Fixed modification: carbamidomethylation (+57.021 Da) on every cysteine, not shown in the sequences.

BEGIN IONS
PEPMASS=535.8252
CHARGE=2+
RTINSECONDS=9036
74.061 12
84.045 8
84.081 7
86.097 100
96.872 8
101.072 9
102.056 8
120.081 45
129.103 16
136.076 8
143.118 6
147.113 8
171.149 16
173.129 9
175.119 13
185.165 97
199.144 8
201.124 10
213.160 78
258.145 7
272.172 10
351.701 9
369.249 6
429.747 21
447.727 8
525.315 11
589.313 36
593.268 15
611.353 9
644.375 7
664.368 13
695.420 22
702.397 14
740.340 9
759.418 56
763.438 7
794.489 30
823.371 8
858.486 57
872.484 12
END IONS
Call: LVVGLGM(+15.99)LPR
Probability correct: 0.99
PTMs: oxidation on M7
Calculated mass: 1069.6318 Da
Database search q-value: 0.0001
Measured neutral mass: 1069.636 Da
Peak identities: 175.12 = y1, 272.17 = y2, 589.31 = y5, 702.40 = y6, 351.70 = y6++, 759.42 = y7, 858.49 = y8, 429.75 = y8++, 213.16 = b2, 369.25 = b4, 525.32 = y5-CH4SO, 695.42 = y7-CH4SO, 794.49 = y8-CH4SO, 185.17 = a2, 171.15 = VV-CO internal, 199.14 = VV internal, 86.10 = immonium L/I
Another precursor seems to contribute: YRGSEFTVEFLQK, 3+, precursor 535.28. Ions: 147.11 = y1, 593.27 = b5, 664.37 = y5, 740.34 = b6, 763.44 = y6

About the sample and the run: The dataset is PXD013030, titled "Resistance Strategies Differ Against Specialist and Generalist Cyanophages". The protein sample was treated with trypsin for digestion. Fragmentation: HCD; instrument: Q Exactive.